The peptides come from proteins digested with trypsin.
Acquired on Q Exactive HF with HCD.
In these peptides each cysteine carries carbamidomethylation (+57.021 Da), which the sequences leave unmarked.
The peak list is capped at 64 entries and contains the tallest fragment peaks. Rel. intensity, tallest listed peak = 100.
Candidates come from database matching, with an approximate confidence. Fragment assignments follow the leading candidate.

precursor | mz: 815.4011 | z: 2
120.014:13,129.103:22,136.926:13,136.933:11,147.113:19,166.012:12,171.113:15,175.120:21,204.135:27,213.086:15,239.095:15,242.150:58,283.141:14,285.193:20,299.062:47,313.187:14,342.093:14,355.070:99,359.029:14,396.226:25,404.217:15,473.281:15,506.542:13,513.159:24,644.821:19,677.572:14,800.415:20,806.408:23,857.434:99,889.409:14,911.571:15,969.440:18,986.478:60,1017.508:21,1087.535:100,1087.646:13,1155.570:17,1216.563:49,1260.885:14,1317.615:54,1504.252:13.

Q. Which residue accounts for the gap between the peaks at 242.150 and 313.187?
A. They sit 71.037 apart, and that matches alanine (A) (residue mass 71.037).

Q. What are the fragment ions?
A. 129.103: y1-H2O, 147.113: y1, 171.113: b2, 242.150: b3, 285.193: a4, 313.187: b4, 396.226: b5-H2O, 404.217: y3, 800.415: y7, 857.434: y8, 986.478: y9, 1087.535: y10, 1216.563: y11, 1317.615: y12

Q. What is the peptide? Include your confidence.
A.
1) IGAATETEGGPLEQEK (prob. 0.99)

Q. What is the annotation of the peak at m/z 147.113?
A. The m/z 147.113 peak is y1, meaning the last residue (K), charge 1+.

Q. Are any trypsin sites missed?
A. None present.

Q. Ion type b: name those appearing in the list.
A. b2, b3 and b4.